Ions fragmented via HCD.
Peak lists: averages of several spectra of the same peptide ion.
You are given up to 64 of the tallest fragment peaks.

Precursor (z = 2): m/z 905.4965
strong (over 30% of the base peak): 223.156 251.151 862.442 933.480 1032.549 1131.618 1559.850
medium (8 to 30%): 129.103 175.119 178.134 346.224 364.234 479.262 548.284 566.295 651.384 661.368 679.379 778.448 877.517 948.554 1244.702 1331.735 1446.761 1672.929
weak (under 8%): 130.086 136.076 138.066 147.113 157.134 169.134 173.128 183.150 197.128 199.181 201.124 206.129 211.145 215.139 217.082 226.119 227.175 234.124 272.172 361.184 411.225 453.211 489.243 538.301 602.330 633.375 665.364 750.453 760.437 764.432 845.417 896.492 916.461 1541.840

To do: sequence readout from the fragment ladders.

For the precursor at m/z 905.4965 in charge state 2+, the neutral mass is 1808.978 Da.

y fragments, read from the C-terminus, starting with one water and one proton (19.018):
y1 175.119: +156.101 = R
y(n) 361.184: +186.065 = a gap that fits W, or A + D, or E + G (order open)
y(n) 489.243: +128.059 = Q
y(n) 602.330: +113.087 = L/I
y(n) 862.442: +260.112 = a gap that fits L/I + M(+15.99), or P + Y (order open)
y(n) 933.480: +71.038 = A
y(n) 1032.549: +99.069 = V
y(n) 1131.618: +99.069 = V
y(n) 1244.702: +113.084 = L/I
y(n) 1331.735: +87.033 = S
y(n) 1446.761: +115.026 = D
y(n) 1559.850: +113.089 = L/I
y(n) 1672.929: +113.079 = L/I
Taking the last y ion from MH+ leaves 137.06 = H

b ions in order from the N-terminus, measured from a proton (1.007):
b2 251.151: +250.144 = a gap that fits H + L/I (order open)
b3 364.234: +113.083 = L/I
b4 479.262: +115.028 = D
b5 566.295: +87.033 = S
b6 679.379: +113.084 = L/I
b7 778.448: +99.069 = V
b8 877.517: +99.069 = V
b9 948.554: +71.037 = A

Result: HLLDSLVVA{260.112}LQ{186.065}R, incomplete where a mass is shown. Read L as L or I.

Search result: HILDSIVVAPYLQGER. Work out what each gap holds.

PY weighs 260.116, for the gap of 260.112.
GE weighs 186.064, for the gap of 186.065.
The peptide's calculated mass is 1808.978 Da.

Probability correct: 99%
Explained peaks: 136.076 -> immonium Y | 173.128 -> int. SI-CO | 175.119 -> y1 | 199.181 -> int. IL-CO | 201.124 -> int. SI | 223.156 -> a2 | 227.175 -> int. IL | 251.151 -> b2 | 346.224 -> b3-H2O | 361.184 -> y3 | 364.234 -> b3 | 479.262 -> b4 | 489.243 -> y4 | 538.301 -> a5 | 548.284 -> b5-H2O | 566.295 -> b5 | 602.330 -> y5 | 651.384 -> a6 | 679.379 -> b6 | 750.453 -> a7 | 760.437 -> b7-H2O | 778.448 -> b7 | 845.417 -> y7-NH3 | 862.442 -> y7 | 877.517 -> b8 | 896.492 -> p-H2O++ | 916.461 -> y8-NH3 | 933.480 -> y8 | 948.554 -> b9 | 1032.549 -> y9 | 1131.618 -> y10 | 1244.702 -> y11 | 1331.735 -> y12 | 1446.761 -> y13 | 1541.840 -> y14-H2O | 1559.850 -> y14 | 1672.929 -> y15